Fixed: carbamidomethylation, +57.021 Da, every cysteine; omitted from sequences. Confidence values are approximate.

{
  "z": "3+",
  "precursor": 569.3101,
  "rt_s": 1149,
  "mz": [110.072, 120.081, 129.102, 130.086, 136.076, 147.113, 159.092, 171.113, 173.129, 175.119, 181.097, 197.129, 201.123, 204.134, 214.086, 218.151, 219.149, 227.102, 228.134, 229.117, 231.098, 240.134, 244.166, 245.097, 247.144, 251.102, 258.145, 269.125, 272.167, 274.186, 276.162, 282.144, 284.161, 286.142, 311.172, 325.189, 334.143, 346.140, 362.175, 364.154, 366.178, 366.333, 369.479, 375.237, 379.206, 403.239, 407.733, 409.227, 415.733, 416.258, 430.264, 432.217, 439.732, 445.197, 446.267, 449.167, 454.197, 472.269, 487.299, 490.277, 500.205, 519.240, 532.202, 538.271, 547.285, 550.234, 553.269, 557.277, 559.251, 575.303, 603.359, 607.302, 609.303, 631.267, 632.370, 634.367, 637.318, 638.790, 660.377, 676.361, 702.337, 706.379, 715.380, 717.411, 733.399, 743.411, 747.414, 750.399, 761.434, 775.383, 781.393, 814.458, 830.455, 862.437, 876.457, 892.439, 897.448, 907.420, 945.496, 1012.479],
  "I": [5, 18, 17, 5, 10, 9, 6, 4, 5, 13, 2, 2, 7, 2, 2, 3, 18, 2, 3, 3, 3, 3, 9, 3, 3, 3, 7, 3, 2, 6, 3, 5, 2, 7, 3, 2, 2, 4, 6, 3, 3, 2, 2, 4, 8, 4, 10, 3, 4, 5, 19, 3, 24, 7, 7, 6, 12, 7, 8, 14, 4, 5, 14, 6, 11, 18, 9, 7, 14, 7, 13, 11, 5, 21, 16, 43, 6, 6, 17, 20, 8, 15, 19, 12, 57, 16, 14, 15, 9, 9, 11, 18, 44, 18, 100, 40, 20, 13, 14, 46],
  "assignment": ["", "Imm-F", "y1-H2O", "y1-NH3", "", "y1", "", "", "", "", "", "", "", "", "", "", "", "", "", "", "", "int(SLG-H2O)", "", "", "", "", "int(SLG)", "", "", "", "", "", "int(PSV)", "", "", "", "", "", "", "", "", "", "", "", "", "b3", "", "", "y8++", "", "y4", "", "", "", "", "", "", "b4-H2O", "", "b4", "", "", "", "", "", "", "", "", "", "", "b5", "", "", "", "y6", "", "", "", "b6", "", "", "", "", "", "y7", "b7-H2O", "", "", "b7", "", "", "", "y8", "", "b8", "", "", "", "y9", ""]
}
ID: RFVSLGTDPTTTPSVK [confident]
PTMs: none
Theoretical neutral mass: 1704.9046 Da
Matched intensity: 35%
Bond coverage: 10 of 15
Protein match: VHS domain-containing protein (PPAR00522_LOCUS4431, A0A7S0YBW1)
Neutral mass: 1704.908 Da

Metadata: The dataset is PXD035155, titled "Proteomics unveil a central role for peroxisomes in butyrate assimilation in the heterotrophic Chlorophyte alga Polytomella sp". Biological source: Polytomella sp. SAG 198.80. The sample: strain: SAG 198.80; material: cells; medium: HAP medium with acetate (1 gC/L); time: exponential growth phase. Digested with trypsin. Run on Q Exactive HF.